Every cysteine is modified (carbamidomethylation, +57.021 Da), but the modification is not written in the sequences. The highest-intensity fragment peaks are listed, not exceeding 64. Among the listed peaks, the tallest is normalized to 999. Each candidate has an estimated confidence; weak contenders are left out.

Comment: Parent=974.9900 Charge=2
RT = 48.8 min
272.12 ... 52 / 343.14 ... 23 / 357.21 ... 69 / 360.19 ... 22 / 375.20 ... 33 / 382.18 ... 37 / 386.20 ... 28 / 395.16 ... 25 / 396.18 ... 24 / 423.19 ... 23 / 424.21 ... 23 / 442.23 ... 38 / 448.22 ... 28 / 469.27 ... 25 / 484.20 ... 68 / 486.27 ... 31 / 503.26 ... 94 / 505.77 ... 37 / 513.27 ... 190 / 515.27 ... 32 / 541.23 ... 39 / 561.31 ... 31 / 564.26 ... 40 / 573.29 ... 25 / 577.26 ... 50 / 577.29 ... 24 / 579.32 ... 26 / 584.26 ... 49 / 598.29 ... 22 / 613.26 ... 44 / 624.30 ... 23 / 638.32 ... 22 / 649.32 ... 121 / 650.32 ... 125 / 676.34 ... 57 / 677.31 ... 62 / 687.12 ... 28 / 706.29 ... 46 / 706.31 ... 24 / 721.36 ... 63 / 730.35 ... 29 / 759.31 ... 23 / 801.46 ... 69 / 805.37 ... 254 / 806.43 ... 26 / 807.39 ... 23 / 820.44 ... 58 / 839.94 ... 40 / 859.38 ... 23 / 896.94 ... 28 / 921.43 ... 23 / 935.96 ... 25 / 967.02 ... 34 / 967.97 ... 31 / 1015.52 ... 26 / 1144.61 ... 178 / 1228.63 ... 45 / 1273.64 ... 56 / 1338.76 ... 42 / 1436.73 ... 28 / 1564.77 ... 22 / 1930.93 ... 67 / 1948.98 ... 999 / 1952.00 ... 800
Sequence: GVDIGAYEPLNVAFGAEAR
Confidence: confident, 99%
Elemental formula: C87H133N23O28; Error: -1.8 ppm; Intensity explained: 50%; Bonds covered: 13 of 18; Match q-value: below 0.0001; Source protein: TonB-dependent outer membrane receptor (CCNA_01738, A0A0H3C848); Protein's organism: Caulobacter vibrioides
Labelled peaks:
b3 272.12
y3 375.20
b5-H2O 424.21
b5 442.23
y5 503.26
b6 513.27
y10-H2O++ 515.27
y6 650.32
b7 676.34
y7 721.36
b8 805.37
y8 820.44
y17++ 896.94
b10 1015.52
y11 1144.61
b12 1228.63
y12 1273.64
y13 1436.73
y15 1564.77
p 1948.98

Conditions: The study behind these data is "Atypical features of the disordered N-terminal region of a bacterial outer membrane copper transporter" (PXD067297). Taxon: Caulobacter vibrioides NA1000. The peptides come from proteins digested with trypsin. Analysis was carried out on timsTOF Pro.